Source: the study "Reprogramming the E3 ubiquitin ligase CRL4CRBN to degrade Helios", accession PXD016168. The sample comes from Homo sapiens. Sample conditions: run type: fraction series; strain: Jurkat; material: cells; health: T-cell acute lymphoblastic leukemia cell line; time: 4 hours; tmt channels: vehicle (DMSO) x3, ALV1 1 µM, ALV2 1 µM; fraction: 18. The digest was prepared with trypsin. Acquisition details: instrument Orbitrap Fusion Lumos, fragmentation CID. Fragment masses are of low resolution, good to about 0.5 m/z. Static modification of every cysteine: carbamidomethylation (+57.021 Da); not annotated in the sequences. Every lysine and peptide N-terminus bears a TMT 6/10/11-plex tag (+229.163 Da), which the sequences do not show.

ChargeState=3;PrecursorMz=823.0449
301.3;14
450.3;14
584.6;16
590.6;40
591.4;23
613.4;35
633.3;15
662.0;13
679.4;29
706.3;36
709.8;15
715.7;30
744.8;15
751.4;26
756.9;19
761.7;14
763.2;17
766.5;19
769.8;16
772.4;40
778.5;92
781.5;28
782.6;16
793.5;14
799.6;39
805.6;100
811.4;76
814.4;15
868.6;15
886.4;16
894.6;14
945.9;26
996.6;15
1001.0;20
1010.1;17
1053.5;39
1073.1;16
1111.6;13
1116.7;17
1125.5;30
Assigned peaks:
* 450.3 = y5
* 679.4 = y7
* 894.6 = y9
* 301.3 = b1
* 613.4 = b4
* 781.5 = b6
* 868.6 = b7
* 996.6 = b9
* 945.9 = b18++
* 778.5 = b15-H2O++
* 782.6 = b6 13C
Proposed peptides:
1. APNTPASGANGDGSM(ox)SQTQSGSTV (fairly confident, 90%)
PTMs: oxidation on M15
Chemical formula: C94[13C]4H160N29[15N]O42S
Explained intensity: 28%
Taxon: Achromobacter lyticus